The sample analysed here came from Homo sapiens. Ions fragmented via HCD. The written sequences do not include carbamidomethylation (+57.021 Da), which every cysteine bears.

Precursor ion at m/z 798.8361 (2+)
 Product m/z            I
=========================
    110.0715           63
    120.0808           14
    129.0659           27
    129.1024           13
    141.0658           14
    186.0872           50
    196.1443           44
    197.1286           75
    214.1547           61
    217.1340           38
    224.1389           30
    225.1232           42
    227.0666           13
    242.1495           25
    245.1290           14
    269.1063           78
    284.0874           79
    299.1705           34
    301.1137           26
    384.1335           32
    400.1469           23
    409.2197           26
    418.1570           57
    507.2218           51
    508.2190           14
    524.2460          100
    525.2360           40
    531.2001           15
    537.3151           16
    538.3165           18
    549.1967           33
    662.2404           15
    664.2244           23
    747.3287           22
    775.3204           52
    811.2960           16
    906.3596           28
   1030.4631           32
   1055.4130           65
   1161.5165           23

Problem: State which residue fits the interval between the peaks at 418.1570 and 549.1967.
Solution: For a gap of 131.0397, the match is methionine (M), with residue mass 131.0405.

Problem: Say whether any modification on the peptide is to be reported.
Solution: No, none.

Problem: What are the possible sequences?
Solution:
1. QLGQDPFFDMHMM (prob. 99%)

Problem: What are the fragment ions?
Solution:
524.25 → b(5)-H2O
269.11 → internal MH
1055.41 → y(8)
110.07 → immonium H
214.15 → a(2)
418.16 → y(3)
775.32 → internal PFFDMH
507.22 → internal DPFF
186.09 → internal GQ
225.12 → b(2)-NH3
217.13 → internal PF-CO
299.17 → b(3)
549.20 → y(4)
384.13 → internal DMH
1030.46 → b(9)-H2O
224.14 → b(2)-H2O
409.22 → b(4)-H2O
301.11 → internal GQD
242.15 → b(2)
400.15 → y(3)-H2O
664.22 → y(5)
811.30 → y(6)
531.20 → internal FDMH
245.13 → internal PF
120.08 → immonium F

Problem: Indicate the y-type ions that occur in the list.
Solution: y3, y4, y5, y6 and y8.